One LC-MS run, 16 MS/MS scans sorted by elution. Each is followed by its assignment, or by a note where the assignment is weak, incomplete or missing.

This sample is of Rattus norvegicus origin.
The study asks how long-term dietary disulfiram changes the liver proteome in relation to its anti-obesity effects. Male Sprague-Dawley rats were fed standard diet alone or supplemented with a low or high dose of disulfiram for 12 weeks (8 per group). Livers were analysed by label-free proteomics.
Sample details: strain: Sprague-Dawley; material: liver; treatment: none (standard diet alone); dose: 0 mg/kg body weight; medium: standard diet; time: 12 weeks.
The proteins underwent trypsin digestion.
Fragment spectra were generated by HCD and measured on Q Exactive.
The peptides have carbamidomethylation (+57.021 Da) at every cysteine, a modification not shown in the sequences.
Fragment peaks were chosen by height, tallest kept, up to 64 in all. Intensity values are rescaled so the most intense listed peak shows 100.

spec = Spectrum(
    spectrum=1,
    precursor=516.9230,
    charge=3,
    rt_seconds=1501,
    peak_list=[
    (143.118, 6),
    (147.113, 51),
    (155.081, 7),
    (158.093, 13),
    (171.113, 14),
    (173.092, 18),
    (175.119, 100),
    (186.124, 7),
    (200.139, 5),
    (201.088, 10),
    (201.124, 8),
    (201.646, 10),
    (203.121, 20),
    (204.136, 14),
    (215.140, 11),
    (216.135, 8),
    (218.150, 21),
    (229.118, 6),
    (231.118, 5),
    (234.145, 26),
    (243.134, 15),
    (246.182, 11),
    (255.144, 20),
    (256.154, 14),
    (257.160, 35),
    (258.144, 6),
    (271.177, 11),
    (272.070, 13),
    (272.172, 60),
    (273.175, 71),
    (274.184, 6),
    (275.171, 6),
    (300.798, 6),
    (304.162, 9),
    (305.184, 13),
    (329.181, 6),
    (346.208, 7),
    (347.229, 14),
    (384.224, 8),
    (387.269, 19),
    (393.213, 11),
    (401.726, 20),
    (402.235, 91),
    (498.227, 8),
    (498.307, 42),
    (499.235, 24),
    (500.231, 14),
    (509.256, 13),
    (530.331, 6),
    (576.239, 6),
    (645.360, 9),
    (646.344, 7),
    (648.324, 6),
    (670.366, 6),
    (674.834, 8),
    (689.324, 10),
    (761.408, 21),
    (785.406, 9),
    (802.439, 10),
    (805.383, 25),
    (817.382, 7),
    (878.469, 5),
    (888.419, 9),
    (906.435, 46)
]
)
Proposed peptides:
1. AEGGPSTAAHSAHTVR - 0.55
Annotation: y1-NH3 158.09, a2 173.09, y1 175.12, b2 201.09, y2-NH3 257.16, y2 274.18, y6 670.37, y14²⁺ 674.83, y8 878.47

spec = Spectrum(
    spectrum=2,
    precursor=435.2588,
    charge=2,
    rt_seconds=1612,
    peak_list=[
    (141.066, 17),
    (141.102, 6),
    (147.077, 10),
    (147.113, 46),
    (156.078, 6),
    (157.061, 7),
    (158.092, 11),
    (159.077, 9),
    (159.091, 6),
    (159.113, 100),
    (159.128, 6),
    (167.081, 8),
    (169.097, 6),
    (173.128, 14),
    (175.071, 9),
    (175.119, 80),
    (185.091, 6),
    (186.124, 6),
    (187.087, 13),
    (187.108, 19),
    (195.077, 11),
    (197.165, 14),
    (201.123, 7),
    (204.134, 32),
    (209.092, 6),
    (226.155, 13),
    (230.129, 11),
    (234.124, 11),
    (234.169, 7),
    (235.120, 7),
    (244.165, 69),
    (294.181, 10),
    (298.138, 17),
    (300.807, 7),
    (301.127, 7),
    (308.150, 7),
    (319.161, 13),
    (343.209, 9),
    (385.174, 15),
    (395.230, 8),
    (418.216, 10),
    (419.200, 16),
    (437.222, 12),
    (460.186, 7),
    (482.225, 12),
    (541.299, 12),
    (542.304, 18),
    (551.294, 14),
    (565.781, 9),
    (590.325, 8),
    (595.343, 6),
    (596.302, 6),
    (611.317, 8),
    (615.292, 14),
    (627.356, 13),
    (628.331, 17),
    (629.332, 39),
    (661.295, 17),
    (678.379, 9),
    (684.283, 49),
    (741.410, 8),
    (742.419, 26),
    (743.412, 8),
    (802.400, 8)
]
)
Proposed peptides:
1. KLSPAEPK - 0.99
Annotation: y1 147.11, y2-H2O 226.16, y2 244.17, y5 541.30, y6 628.33, y7 741.41

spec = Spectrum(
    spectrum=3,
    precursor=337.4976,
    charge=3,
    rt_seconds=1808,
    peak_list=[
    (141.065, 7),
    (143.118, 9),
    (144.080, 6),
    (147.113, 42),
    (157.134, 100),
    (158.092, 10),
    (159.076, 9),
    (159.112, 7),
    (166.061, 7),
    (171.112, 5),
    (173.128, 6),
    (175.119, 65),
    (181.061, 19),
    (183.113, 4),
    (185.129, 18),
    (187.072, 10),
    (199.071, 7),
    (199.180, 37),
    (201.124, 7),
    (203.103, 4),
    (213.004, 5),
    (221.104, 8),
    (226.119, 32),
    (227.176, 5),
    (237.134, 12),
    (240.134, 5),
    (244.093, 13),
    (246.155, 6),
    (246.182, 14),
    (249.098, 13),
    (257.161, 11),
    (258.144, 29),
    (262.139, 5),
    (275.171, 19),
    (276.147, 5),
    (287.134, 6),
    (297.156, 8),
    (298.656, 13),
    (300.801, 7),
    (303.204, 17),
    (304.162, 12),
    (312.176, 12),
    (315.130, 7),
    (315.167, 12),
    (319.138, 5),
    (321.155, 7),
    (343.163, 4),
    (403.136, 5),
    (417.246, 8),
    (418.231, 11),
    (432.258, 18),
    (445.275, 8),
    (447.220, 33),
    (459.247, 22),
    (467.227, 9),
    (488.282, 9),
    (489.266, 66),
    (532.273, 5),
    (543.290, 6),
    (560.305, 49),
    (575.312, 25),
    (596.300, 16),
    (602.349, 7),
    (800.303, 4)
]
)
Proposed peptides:
1. EDAVHFHR - 0.90
Annotation: y1-NH3 158.09, y1 175.12, y4²⁺ 298.66, y2 312.18, y3 459.25, y4 596.30

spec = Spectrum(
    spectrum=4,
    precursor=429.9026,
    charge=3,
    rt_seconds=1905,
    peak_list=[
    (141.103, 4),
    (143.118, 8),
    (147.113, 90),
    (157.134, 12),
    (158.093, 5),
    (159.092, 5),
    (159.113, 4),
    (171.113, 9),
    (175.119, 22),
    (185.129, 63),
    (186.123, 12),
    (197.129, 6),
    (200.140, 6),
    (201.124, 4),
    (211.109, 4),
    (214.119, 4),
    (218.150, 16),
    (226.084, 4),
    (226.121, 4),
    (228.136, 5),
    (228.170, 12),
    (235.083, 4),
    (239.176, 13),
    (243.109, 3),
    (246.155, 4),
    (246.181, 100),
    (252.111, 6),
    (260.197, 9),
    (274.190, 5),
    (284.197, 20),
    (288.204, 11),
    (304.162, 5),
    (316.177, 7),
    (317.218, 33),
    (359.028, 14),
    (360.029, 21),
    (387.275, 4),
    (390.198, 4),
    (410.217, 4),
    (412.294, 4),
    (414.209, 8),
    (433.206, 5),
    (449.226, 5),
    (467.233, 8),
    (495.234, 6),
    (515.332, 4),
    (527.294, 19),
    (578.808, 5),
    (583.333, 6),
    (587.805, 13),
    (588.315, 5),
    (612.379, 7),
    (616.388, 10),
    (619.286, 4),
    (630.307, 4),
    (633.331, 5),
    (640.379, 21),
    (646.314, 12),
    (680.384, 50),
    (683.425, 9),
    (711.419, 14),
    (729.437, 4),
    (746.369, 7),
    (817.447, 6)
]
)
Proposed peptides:
1. LGSVNHPSHLAR - 0.99
Annotation: a2 143.12, y1-NH3 158.09, b2 171.11, y1 175.12, y2 246.16, y11-H2O²⁺ 578.81, y5 583.33, y11²⁺ 587.81, y6 680.38, y7 817.45

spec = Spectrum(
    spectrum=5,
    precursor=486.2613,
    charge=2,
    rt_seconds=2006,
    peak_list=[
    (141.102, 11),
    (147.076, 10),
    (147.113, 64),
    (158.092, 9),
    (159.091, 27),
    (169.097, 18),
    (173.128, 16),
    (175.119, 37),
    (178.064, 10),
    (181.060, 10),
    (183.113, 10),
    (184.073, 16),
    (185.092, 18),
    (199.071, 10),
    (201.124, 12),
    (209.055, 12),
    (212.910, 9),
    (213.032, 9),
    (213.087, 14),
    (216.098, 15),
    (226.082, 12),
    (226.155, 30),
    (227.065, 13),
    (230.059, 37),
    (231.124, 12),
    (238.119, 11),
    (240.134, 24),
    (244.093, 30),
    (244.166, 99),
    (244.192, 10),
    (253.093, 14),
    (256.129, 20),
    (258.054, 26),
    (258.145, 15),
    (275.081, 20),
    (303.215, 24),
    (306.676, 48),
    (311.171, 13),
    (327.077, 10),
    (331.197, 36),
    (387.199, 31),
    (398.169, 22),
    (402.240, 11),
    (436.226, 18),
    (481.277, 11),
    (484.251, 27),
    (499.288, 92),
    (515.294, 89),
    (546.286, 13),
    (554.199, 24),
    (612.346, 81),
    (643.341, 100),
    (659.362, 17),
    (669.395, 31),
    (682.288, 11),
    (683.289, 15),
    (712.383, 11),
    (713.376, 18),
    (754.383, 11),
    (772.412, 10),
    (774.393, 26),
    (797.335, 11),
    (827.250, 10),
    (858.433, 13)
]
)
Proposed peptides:
1. LSQPGDQVK - 0.99
Annotation: y1 147.11, a2 173.13, b2-H2O 183.11, b2 201.12, b3-H2O 311.17, y5 546.29, y6 643.34, y8 858.43

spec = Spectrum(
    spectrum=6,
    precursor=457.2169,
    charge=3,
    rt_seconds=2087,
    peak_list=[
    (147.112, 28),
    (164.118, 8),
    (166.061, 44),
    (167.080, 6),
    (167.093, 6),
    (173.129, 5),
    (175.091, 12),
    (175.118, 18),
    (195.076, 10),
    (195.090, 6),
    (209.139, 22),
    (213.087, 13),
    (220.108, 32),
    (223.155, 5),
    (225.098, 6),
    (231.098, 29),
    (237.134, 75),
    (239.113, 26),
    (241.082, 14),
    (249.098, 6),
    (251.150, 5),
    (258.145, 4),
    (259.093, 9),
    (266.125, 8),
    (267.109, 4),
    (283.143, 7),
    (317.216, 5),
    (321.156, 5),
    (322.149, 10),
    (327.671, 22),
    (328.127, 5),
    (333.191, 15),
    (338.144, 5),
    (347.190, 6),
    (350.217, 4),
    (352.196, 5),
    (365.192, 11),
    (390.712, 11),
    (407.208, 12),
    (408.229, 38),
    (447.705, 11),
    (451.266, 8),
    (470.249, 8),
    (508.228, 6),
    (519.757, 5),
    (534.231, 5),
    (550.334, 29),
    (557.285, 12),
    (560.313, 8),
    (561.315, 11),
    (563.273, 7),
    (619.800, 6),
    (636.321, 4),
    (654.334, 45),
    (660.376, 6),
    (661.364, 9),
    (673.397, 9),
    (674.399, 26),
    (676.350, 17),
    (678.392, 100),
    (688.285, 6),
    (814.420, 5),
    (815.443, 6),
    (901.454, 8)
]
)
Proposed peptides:
1. MAEHSHCSLGLK - 0.90
Annotation: y1 147.11, a2 175.09, y3 317.22, y9²⁺ 519.76, y11²⁺ 619.80, y7 814.42, y8 901.45
Probably mixed in: VHQVLYR (2+, m/z 457.76): y1 175.12, b2 237.13, b3 365.19, y3 451.27, y4 550.33, y5 678.39, y6 815.44

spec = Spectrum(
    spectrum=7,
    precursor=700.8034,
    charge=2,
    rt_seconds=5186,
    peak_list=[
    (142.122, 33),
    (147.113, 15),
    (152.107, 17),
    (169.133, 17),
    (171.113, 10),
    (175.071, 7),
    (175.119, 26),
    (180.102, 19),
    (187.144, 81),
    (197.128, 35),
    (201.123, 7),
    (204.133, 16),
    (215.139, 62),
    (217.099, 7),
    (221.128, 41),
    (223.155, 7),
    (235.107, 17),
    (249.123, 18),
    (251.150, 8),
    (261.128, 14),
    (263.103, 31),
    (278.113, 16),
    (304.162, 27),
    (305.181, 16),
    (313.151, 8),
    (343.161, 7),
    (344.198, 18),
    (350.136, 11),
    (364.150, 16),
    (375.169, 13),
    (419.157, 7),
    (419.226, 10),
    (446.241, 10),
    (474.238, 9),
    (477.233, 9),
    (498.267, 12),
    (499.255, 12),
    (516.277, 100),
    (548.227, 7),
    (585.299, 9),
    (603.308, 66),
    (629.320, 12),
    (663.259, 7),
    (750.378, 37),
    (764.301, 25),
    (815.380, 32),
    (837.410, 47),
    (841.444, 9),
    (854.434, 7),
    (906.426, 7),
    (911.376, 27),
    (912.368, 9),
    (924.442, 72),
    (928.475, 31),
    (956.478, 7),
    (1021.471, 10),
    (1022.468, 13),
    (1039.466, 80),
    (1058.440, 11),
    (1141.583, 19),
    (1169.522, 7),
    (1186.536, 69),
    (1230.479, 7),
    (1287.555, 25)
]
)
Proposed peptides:
1. LGGDFFTDEDER - 0.90
Annotation: b2 171.11, y1 175.12, y2 304.16, b4 343.16, y4 548.23, y5 663.26, y6 764.30, y7 911.38, y8 1058.44, y10 1230.48
Probably mixed in: LTFDSSFSPNTGK (2+, m/z 700.84): y1 147.11, y2 204.13, b2 215.14, y3 305.18, y4 419.23, b4 477.23, y5 516.28, y6 603.31, y7 750.38, y8 837.41, y9 924.44, y10 1039.47, y11 1186.54

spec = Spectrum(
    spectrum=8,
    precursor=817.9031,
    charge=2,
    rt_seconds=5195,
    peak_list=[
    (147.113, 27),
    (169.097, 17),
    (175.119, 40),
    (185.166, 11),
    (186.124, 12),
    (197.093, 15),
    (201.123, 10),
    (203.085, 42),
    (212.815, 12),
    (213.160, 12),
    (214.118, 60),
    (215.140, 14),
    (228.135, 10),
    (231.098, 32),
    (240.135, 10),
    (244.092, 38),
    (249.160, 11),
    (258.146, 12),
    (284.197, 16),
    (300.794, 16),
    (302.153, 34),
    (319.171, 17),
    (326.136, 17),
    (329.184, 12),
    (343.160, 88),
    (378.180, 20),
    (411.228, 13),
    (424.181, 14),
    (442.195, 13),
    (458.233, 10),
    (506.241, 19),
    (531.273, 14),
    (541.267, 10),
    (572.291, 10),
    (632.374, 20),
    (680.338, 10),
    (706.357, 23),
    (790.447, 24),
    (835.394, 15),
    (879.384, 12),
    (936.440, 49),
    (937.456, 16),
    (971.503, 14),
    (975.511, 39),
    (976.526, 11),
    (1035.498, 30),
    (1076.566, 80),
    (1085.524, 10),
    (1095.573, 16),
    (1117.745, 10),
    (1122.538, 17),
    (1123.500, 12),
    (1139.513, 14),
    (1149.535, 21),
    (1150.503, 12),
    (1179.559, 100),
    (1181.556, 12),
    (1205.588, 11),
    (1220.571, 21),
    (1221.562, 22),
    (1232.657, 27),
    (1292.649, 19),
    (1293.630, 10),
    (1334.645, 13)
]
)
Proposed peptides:
1. MAVLANGVM(ox)NSLQDR - 0.90
Annotation: y1 175.12, b2 203.09, b3 302.15, y9 1035.50, y10 1149.54, y11 1220.57
Probably mixed in: TEATGVTGQASSLLSGR (2+, m/z 817.92): b2 231.10, y3 319.17, y6 632.37, y8 790.45, y11 1076.57, y13 1232.66

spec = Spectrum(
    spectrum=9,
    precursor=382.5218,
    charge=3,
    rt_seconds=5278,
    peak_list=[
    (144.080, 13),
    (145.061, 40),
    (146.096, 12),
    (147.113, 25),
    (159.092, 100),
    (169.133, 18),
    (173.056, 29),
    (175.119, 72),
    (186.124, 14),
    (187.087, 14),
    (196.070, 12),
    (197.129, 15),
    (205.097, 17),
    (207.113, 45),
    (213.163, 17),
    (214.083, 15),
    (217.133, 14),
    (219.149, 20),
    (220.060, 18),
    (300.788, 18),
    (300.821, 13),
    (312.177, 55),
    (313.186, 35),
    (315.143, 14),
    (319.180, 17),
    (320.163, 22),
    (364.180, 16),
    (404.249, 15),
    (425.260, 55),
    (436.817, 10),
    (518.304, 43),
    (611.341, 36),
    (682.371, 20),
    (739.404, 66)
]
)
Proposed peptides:
1. DGSFGAWLHR - 0.99
Annotation: a2 145.06, imm. W 159.09, b2 173.06, y1 175.12, internal FG 205.10, y2 312.18, internal GAW 315.14, y3 425.26, y4 611.34, y5 682.37, y6 739.40

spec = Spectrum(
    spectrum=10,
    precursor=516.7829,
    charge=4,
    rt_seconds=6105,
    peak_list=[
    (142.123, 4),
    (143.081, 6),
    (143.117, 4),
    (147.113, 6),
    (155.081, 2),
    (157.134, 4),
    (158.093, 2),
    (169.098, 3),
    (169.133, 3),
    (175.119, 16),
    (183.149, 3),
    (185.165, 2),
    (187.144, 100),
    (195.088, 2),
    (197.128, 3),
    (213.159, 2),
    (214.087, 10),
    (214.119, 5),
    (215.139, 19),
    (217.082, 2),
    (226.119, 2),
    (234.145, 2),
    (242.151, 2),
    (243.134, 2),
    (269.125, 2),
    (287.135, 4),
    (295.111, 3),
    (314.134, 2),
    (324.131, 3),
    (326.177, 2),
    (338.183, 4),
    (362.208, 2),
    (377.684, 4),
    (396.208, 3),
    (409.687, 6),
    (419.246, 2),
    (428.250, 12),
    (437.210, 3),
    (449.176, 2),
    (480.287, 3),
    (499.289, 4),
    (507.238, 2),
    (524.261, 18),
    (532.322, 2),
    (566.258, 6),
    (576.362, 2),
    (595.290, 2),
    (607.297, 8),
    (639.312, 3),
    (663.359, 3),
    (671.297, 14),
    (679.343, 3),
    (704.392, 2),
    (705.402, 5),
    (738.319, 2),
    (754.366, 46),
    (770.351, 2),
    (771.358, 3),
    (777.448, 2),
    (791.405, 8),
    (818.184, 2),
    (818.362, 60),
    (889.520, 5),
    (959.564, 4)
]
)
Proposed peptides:
1. LEGHELPSELPAHLLPPSK - 0.90
Annotation: y1 147.11, a2 215.14, y2 234.15, b2 243.13, y4 428.25, b4 437.21, y9²⁺ 480.29, b5 566.26, b6 679.34, y9 959.56
Probably mixed in: TIFM(ox)WYR (2+, m/z 516.75): y1 175.12, y2 338.18, b3 362.21, y3 524.26, y4 671.30, y5 818.36

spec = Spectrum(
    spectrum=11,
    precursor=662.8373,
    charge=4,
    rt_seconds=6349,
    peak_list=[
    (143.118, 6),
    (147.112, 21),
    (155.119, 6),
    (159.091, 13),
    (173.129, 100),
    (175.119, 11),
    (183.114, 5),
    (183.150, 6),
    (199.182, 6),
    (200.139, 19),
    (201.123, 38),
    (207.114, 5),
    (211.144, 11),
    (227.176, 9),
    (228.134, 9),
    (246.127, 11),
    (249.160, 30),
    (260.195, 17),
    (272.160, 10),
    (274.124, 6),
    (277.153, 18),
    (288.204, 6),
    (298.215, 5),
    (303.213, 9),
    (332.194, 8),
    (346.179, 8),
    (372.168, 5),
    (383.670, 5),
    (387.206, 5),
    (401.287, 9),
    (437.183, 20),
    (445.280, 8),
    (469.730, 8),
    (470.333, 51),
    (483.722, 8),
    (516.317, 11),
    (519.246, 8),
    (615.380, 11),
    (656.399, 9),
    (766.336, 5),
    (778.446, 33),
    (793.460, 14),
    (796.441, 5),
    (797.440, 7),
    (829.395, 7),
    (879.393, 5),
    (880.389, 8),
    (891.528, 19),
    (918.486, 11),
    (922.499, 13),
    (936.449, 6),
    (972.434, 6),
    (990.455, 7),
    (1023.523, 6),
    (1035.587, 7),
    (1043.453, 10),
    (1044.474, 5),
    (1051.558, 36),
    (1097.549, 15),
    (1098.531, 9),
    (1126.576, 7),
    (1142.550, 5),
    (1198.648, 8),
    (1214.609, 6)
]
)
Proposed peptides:
1. TVAYHEAGHAVAGWYLEHADPLLK - 0.99
Annotation: y1 147.11, imm. W 159.09, a2 173.13, b2-H2O 183.11, internal PL-CO 183.15, internal LL-CO 199.18, b2 201.12, internal PL 211.14, internal LL 227.18, internal VAG 228.13, internal YL-CO 249.16, y2 260.20, b3 272.16, internal YL 277.15, internal AYH 372.17, y4 470.33, b9²⁺ 483.72, b10²⁺ 519.25, y6 656.40, y7 793.46, y14-H2O²⁺ 797.44, b8 829.40, y8 922.50, y9 1035.59, y20-H2O²⁺ 1098.53, y10 1198.65

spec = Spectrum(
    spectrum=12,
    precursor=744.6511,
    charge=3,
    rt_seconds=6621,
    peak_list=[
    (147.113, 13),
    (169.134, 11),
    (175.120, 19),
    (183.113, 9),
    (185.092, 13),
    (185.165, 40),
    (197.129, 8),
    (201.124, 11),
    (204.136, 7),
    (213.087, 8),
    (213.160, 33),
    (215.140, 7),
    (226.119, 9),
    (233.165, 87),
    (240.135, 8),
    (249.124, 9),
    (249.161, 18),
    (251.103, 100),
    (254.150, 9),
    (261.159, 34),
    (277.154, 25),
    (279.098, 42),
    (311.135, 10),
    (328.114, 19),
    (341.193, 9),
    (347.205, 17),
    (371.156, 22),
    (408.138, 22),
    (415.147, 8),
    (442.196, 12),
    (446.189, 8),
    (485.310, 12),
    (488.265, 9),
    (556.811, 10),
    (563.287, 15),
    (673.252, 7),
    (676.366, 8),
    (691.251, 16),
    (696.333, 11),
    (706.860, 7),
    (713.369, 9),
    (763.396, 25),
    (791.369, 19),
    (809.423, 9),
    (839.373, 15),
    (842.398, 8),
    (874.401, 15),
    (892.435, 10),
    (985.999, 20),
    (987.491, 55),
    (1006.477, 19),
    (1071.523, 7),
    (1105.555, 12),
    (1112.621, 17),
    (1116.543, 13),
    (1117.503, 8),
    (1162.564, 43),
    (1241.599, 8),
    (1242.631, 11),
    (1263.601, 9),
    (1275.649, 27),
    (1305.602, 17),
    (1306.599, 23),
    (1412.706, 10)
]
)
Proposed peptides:
1. DYEFPDDSFEPVSTDFHGK - 0.99
Annotation: y1 147.11, y2 204.14, a2 251.10, b2 279.10, internal PDD 328.11, y3 341.19, b3 408.14, internal PDDS 415.15, y4 488.27, y7 791.37, y15²⁺ 839.37, y9 987.49, y10 1116.54, y11 1263.60

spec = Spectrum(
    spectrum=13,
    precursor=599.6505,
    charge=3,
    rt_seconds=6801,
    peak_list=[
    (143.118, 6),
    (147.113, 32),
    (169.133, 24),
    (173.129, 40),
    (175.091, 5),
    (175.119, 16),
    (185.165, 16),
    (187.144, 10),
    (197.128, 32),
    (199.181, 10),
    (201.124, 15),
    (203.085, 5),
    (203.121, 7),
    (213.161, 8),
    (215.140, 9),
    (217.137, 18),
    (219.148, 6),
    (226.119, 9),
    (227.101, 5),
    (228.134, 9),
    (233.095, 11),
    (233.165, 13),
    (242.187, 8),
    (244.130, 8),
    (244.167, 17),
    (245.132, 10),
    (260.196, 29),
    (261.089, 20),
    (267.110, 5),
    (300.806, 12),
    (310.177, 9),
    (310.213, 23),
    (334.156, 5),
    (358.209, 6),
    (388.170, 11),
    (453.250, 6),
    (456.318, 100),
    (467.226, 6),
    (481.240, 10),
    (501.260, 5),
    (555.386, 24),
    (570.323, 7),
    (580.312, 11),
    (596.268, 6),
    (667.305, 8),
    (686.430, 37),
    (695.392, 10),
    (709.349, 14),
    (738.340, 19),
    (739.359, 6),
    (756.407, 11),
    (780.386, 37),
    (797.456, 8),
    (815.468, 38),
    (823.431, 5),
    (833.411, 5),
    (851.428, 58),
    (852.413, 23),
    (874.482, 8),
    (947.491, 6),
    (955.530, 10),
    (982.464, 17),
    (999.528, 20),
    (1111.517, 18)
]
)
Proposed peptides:
1. ITEHVEAAMEMVPVLK - 0.99
Annotation: y1 147.11, internal AM-CO 175.09, internal VL-CO 185.17, a2 187.14, b2-H2O 197.13, internal AM 203.09, internal VL 213.16, b2 215.14, internal ME-CO 233.10, y2-H2O 242.19, y2 260.20, internal ME 261.09, internal EH 267.11, internal PVL 310.21, y4 456.32, internal TEHV 467.23, b4 481.24, y5 555.39, b5 580.31, y6 686.43, b6 709.35, b7 780.39, y7-H2O 797.46, y7 815.47, a8 823.43, b8-H2O 833.41, b8 851.43, b9 982.46, y9-H2O 999.53, b10 1111.52

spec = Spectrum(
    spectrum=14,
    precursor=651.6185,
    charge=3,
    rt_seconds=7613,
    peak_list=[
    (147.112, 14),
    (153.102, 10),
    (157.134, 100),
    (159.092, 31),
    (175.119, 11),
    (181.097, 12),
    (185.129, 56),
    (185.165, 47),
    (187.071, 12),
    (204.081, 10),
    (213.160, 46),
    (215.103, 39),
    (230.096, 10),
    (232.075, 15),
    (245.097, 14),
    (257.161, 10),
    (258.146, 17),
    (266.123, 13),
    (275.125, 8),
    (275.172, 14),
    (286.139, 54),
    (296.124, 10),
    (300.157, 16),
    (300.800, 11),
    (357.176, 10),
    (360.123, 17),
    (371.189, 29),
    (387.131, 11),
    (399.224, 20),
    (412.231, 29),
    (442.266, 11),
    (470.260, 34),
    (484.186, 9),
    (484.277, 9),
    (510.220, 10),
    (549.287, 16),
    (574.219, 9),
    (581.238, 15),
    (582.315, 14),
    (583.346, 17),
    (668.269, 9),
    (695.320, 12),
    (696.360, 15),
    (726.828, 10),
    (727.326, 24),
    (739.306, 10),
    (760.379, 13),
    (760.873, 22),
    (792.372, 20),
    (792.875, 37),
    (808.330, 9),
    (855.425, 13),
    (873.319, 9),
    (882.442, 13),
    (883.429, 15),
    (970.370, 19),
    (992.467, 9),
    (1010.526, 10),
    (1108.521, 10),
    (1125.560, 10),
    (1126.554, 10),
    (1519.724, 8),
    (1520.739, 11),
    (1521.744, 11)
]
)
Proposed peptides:
1. (pyro)-QGAEGWDYAHCLPYFR - 0.90
Annotation: imm. W 159.09, y1 175.12, y4 582.32, y6 855.43, b8-NH3 873.32, y7 992.47

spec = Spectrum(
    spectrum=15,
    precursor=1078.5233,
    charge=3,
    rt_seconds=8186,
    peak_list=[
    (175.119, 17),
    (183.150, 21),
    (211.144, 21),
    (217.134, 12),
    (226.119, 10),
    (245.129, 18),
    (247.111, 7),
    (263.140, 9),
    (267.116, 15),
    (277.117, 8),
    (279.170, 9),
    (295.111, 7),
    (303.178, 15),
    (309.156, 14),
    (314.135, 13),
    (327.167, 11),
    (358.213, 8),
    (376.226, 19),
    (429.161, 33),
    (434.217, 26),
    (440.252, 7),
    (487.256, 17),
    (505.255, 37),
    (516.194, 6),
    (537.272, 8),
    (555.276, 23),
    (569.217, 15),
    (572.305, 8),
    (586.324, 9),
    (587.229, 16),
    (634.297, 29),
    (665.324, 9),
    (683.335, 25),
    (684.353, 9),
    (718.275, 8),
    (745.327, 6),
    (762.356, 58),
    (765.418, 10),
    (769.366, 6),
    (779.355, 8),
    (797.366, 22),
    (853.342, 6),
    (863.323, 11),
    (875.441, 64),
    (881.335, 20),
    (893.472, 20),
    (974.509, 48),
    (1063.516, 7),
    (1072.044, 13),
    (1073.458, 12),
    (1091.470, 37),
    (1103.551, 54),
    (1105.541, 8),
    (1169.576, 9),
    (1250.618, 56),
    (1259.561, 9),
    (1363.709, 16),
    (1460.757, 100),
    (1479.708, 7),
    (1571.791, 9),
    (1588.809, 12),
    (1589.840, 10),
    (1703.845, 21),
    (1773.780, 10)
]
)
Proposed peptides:
1. MYPTDDSAPLPAGTLDQPLFEVIQEAMQR - 0.99
Annotation: y1 175.12, internal PL-CO 183.15, internal PL 211.14, internal QP 226.12, a2 267.12, internal FE 277.12, b2 295.11, y2 303.18, internal PTD 314.14, internal PAGT 327.17, internal PLF 358.21, internal PTDD 429.16, y3 434.22, internal PAGTL 440.25, internal PLFE 487.26, y4 505.26, internal PTDDS 516.19, internal PAGTLD 555.28, internal PLFEV 586.32, internal PTDDSA 587.23, y5 634.30, y6-NH3 745.33, y6 762.36, a8 853.34, b8-H2O 863.32, y7 875.44, b8 881.34, y8 974.51, y19²⁺ 1072.04, b10-H2O 1073.46, b10 1091.47, y9 1103.55, y10 1250.62, b12 1259.56, y11 1363.71, y12 1460.76, y13-NH3 1571.79, y13 1588.81, y14 1703.85

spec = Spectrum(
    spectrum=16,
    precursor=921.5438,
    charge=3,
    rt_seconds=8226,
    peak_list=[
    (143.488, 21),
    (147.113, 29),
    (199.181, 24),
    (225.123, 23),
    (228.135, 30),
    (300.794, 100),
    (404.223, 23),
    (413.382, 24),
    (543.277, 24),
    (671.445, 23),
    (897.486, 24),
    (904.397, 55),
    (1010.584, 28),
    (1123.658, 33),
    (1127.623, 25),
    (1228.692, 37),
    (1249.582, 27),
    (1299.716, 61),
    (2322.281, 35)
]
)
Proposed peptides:
1. ATQIELLQLLVQIASENNLGVGVIVK - 0.90
Annotation: y1 147.11, b5 543.28, y7 671.45, b9 1010.58, b10 1123.66, y12 1228.69, y13 1299.72